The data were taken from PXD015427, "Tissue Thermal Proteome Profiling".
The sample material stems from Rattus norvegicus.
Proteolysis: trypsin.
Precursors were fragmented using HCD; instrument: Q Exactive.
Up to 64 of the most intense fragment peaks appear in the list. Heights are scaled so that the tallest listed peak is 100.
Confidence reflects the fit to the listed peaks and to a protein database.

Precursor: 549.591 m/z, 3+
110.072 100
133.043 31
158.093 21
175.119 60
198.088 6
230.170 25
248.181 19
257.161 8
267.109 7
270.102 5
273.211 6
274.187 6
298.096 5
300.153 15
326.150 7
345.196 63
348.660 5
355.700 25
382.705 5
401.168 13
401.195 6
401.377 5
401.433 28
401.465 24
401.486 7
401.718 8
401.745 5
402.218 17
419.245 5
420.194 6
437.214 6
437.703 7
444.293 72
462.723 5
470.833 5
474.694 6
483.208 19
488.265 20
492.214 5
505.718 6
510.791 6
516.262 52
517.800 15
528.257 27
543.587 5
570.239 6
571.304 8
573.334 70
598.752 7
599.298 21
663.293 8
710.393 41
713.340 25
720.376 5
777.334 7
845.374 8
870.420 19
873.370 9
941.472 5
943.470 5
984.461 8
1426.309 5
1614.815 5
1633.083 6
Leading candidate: [+229.1629]-N[+0.9840]GNM[+15.9949]NC[+57.0215]HEGIVR
Chance of being right: 0.99
Modifications: a TMT 6/10/11-plex tag on the N-terminus, deamidation on N1, oxidation on M4 and carbamidomethylation on C6; Elemental formula: C62[13C]4H108N21[15N]O23S2; Share of listed intensity explained: 73%; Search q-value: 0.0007; Protein match: Ribonuclease 4 (Rnase4, O55004); Neutral mass: 1645.751 Da
Fragment assignments: 175.12 -> y1 +R | 274.19 -> y2 +V | 444.29 -> y4 +GI | 573.33 -> y5 +E | 710.39 -> y6 +H | 355.70 -> y6^2 | 870.42 -> y7 +C[+57.0215] | 984.46 -> y8 +N | 345.20 -> b1 +[+229.1629]-N[+0.9840] | 402.22 -> b2 +G | 516.26 -> b3 +N | 663.29 -> b4 +M[+15.9949] | 777.33 -> b5 +N | 158.09 -> y1-NH3 | 257.16 -> y2-NH3 | 599.30 -> b4-CH4SO | 713.34 -> b5-CH4SO | 873.37 -> b6-CH4SO | 488.27 -> a3 | 528.26 -> precursor-CH4SO^3 | 543.59 -> precursor-H2O^3 | 267.11 -> internal HE | 270.10 -> internal C[+57.0215]H-CO | 298.10 -> internal C[+57.0215]H | 300.15 -> internal EGI | 437.21 -> internal HEGI | 110.07 -> imm H | 133.04 -> imm C(cam) | 230.17 -> cleaved tag